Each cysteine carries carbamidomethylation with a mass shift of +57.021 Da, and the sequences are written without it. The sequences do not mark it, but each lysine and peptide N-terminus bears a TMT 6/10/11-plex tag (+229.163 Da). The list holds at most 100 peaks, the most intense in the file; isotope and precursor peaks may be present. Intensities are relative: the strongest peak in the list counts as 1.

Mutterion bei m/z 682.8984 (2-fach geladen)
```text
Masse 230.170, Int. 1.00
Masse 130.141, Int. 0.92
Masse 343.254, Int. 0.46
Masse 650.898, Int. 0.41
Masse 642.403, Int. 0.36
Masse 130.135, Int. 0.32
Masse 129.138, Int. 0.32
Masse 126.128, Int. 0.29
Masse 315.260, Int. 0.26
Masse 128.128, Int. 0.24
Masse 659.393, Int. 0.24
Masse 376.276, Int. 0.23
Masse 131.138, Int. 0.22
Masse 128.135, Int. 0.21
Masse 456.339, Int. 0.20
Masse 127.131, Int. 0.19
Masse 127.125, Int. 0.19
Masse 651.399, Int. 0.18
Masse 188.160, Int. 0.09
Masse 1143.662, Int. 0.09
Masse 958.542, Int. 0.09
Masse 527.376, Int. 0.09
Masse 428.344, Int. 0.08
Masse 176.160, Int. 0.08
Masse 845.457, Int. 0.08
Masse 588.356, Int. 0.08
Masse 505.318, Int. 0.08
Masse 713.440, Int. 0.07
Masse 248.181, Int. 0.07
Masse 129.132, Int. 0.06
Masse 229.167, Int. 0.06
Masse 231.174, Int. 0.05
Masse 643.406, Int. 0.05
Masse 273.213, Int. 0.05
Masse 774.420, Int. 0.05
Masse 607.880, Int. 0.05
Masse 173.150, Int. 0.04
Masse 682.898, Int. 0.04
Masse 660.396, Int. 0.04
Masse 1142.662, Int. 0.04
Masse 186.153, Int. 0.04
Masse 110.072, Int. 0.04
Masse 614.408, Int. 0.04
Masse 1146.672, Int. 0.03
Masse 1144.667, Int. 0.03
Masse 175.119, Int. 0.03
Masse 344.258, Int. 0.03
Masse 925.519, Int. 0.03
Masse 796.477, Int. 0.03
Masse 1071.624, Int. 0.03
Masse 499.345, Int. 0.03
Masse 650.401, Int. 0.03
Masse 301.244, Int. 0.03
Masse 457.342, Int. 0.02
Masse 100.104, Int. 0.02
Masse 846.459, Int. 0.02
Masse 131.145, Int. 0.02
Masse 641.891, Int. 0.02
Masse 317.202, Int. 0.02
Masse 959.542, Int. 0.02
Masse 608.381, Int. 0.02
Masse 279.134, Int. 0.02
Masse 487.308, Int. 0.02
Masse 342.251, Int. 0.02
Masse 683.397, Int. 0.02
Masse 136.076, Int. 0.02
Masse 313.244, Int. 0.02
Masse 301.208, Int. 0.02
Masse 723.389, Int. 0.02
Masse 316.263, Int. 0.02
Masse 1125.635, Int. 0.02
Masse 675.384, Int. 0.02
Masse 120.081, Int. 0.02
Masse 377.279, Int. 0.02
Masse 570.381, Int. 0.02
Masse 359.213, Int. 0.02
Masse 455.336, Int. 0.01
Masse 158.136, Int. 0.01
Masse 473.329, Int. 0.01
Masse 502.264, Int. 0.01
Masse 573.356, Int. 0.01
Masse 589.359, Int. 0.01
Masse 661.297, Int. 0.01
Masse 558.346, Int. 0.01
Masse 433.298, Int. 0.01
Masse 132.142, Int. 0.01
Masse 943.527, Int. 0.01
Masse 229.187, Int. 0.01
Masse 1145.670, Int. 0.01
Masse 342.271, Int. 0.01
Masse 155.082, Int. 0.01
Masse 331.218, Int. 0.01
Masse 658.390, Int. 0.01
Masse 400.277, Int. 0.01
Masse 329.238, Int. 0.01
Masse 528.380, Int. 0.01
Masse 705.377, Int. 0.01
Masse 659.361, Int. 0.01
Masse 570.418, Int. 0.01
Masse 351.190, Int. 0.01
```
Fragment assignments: 126.128 tag reporter, 127.125 tag reporter, 127.131 tag reporter, 128.128 tag reporter, 128.135 tag reporter, 129.132 tag reporter, 129.138 tag reporter, 130.135 tag reporter, 130.141 tag reporter, 131.138 tag reporter, 131.145 tag reporter, 132.142 tag reporter 13C, 230.170 whole tag, 231.174 whole tag 13C, 315.260 a(1), 316.263 a(1) 13C, 343.254 b(1), 344.258 b(1) 13C, 376.276 y(1), 377.279 y(1) 13C, 428.344 a(2), 456.339 b(2), 457.342 b(2) 13C, 487.308 y(2)-H2O, 505.318 y(2), 527.376 b(3), 528.380 b(3) 13C, 588.356 y(3)-CH4SO, 589.359 y(3)-CH4SO 13C, 614.408 a(4), 642.403 b(4), 643.406 b(4) 13C, 650.898 precursor-CH4SO 2+, 651.399 precursor-CH4SO 2+ 13C, 659.393 y(4)-CH4SO, 660.396 y(4)-CH4SO 13C, 682.898 precursor 2+, 683.397 precursor 2+ 13C, 705.377 y(4)-H2O, 713.440 b(5), 723.389 y(4), 774.420 y(5)-CH4SO, 796.477 b(6)-CH4SO, 845.457 y(6)-CH4SO, 846.459 y(6)-CH4SO 13C, 925.519 b(7)-CH4SO, 958.542 y(7)-CH4SO, 959.542 y(7)-CH4SO 13C
Proposed peptide: IIADAM(+15.99)EK
Confidence: 99%
Modifications: oxidation on M6; Bonds covered: 7 of 7; Precursor neutral mass: 1363.782 Da

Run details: The peptides come from proteins digested with trypsin. Instrument and fragmentation method: Q Exactive HF, HCD.